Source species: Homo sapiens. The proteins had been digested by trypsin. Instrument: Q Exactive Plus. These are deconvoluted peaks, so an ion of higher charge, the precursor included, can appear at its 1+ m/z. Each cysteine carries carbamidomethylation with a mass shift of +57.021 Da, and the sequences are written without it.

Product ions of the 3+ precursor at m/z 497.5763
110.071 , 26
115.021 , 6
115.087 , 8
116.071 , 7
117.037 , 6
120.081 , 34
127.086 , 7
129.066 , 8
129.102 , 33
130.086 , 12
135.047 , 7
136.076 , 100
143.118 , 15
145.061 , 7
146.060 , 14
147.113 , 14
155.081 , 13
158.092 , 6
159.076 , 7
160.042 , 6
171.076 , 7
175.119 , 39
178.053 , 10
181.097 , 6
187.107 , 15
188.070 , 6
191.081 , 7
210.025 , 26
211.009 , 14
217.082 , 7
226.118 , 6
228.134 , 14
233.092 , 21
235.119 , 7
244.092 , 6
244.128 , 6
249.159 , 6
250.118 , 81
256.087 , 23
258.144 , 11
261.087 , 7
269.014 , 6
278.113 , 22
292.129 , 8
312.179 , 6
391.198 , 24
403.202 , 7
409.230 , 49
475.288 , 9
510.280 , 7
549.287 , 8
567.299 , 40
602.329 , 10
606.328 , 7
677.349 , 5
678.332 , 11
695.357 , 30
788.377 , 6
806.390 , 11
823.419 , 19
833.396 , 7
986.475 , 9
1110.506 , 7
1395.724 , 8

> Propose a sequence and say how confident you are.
{"NYINYQQGTPHR": "99%"}

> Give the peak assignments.
110.071 H immonium, 136.076 Y immonium, 158.092 y1-NH3, 159.076 internal GT, 175.119 y1, 228.134 internal IN, 235.119 internal PH, 250.118 a2, 261.087 b2-NH3, 278.113 b2, 292.129 internal YQ, 312.179 y2, 391.198 b3, 409.230 y3, 510.280 y4, 549.287 y5-H2O, 567.299 y5, 677.349 y6-H2O, 678.332 y6-NH3, 695.357 y6, 806.390 y7-NH3, 823.419 y7, 986.475 y8

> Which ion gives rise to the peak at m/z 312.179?
m/z 312.179: y2, the last 2 residues (HR), charge 1+.

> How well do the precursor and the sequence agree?
The mass error is +0.6 ppm, as the calculated m/z is 497.5760.

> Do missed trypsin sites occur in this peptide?
No, none.

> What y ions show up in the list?
y1, y2, y3, y4, y5, y6, y7 and y8.